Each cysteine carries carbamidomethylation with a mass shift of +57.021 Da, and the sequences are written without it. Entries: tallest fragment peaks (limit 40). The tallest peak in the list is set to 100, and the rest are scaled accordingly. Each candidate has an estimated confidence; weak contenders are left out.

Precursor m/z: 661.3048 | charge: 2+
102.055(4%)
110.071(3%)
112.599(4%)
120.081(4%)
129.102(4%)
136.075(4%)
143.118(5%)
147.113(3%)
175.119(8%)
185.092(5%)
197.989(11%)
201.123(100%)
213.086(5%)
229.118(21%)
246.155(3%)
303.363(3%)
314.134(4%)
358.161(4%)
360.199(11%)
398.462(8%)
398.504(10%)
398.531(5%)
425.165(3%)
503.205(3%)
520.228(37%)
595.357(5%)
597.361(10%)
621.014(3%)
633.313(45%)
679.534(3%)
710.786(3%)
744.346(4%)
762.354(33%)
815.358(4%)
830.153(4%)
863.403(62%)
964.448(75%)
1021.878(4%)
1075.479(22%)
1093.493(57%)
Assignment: DIETTELCGGAR
Certainty: 99%
Chemical formula: C52H88N16O22S | Error: -2.2 ppm | Explained intensity: 81% | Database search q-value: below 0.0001 | From protein: dynamin GTPase (G4V9Q0) | Neutral mass: 1320.595 Da | Order not fixed by the main ion series: D1-I2
Marked peaks:
102.055	imm. E
175.119	y1
201.123	a2
229.118	b2
246.155	y2
358.161	b3
360.199	y4
503.205	y5-NH3
520.228	y5
633.313	y6
744.346	y7-H2O
762.354	y7
863.403	y8
964.448	y9
1075.479	y10-H2O
1093.493	y10

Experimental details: The material is from Schistosoma mansoni. Sample details: material: esophageal fragment of adult worm; time: adult, 45 days after mouse infection. Enzyme: trypsin. The experiment used Q Exactive HF as its mass spectrometer.